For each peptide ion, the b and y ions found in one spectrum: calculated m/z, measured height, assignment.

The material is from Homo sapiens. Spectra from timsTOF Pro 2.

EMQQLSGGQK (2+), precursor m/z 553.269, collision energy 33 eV
389.149 29 b3
389.214 100 y4
476.246 39 y5
589.330 21 y6
630.292 60 b5
717.324 51 b6
717.389 52 y7
845.448 48 y8

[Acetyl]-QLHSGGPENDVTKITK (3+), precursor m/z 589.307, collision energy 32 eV
248.160 100 y2
361.245 99 y3
524.288 82 y9²⁺
741.881 14 y14²⁺
962.433 83 b9
1176.528 61 b11

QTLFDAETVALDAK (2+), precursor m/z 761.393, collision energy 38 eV
333.177 100 y3
490.266 50 b4
517.298 46 y5
605.293 89 b5
717.414 93 y7
846.457 9 y8
917.494 44 y9
1032.521 41 y10
1179.589 49 y11
1292.673 39 y12

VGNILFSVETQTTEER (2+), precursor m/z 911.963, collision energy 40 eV
304.162 92 y2
384.224 96 b4
433.204 53 y3
497.308 71 b5
534.252 44 y4
635.299 95 y5
644.377 100 b6
731.409 20 b7
763.358 38 y6
864.406 53 y7
959.520 41 b9
993.448 10 y8
1060.567 58 b10
1092.517 97 y9
1179.549 70 y10
1188.626 23 b11
1326.617 43 y11
1439.701 24 y12

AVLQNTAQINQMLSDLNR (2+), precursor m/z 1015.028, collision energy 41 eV
526.298 74 b5
604.305 85 y5
698.383 15 b7
717.389 77 y6
826.442 42 b8
848.429 69 y7
939.526 100 b9
1090.531 85 y9
1181.627 65 b11
1203.615 71 y10
1331.674 68 y11

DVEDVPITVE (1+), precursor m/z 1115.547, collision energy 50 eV
344.145 6 b3
348.177 31 y3
459.172 85 b4
558.241 68 b5
558.313 100 y5
655.293 34 b6
657.382 25 y6
768.377 32 b7
772.409 22 y7
869.425 11 b8
901.451 31 y8
968.494 36 b9

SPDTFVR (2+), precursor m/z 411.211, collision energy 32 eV
274.187 14 y2
421.256 49 y3
522.303 88 y4
637.330 100 y5
734.383 23 y6

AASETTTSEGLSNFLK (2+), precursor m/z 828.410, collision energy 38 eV
260.197 81 y2
460.204 34 b5
521.308 69 y4
561.251 24 b6
608.340 88 y5
721.424 67 y6
778.446 62 y7
907.488 26 y8
935.395 69 b10
994.520 56 y9
1095.568 51 y10
1297.663 100 y12
1426.706 89 y13
1513.738 14 y14

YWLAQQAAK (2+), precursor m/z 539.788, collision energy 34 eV
289.187 73 y3
350.150 70 b2
417.246 29 y4
463.234 29 b3
545.304 49 y5
616.341 93 y6
729.425 100 y7
915.505 43 y8

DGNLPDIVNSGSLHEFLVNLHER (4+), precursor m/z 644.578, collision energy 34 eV
287.099 61 b3
400.183 52 b4
441.220 42 y3
647.339 63 y10²⁺
668.347 36 y5
703.881 100 y11²⁺
725.346 21 b7
767.416 26 y6
819.423 51 y14²⁺
848.402 27 b16²⁺
876.445 81 y15²⁺
880.500 64 y7
982.521 75 y17²⁺
1011.500 62 b19²⁺
1027.568 60 y8
1156.611 56 y9
1169.543 56 b12

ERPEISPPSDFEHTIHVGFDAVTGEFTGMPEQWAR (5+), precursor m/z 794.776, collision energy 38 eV
689.337 81 y5
712.362 53 b6
786.389 40 y6
868.418 91 b15²⁺
897.909 100 y16²⁺
974.451 62 y8
1088.526 36 b19²⁺
1146.040 49 b20²⁺
1181.559 62 b21²⁺

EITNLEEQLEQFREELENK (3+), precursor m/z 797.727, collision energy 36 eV
261.156 86 y2
344.182 49 b3
458.225 40 b4
503.282 28 y4
532.772 43 y8²⁺
571.309 16 b5
596.801 56 y9²⁺
632.325 32 y5
661.323 39 y10²⁺
717.865 43 y11²⁺
781.894 37 y12²⁺
846.415 100 y13²⁺
910.937 25 y14²⁺
917.469 28 y7
967.479 39 y15²⁺
1024.500 42 y16²⁺
1075.024 48 y17²⁺
1131.566 34 y18²⁺
1434.722 60 y11
1562.781 17 y12